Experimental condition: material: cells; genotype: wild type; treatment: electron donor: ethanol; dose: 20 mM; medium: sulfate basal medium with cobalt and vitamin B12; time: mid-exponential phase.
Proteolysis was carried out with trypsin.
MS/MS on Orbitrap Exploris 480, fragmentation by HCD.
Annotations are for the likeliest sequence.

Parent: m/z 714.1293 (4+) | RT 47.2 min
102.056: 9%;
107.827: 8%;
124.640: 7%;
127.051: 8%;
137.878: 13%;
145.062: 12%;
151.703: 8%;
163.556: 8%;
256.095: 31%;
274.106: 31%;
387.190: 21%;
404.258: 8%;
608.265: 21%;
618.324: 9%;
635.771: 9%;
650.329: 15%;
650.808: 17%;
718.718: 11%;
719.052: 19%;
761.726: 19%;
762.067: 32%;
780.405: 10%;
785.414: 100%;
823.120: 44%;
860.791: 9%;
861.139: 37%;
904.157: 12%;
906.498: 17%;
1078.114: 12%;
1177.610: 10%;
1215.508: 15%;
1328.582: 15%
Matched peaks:
102.056	imm. E
127.051	b2-H2O
145.062	b2
256.095	b3-H2O
274.106	b3
387.190	b4
404.258	y3
650.329	y5
718.718	y19(3+)
719.052	y19(3+) M+1
761.726	y20(3+)
762.067	y20(3+) M+1
785.414	y21(3+)
823.120	y22(3+)
860.791	y23(3+)
1177.610	y21(2+)
ID: GSELIAEDLDHAATRALVDLIMDRTK [90%]
Mass error: +6.3 ppm
Backbone bonds with an ion: 8 of 25
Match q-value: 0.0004
Stretches of unproven order: G1-S2, D8-I21, M22-D23, R24-K26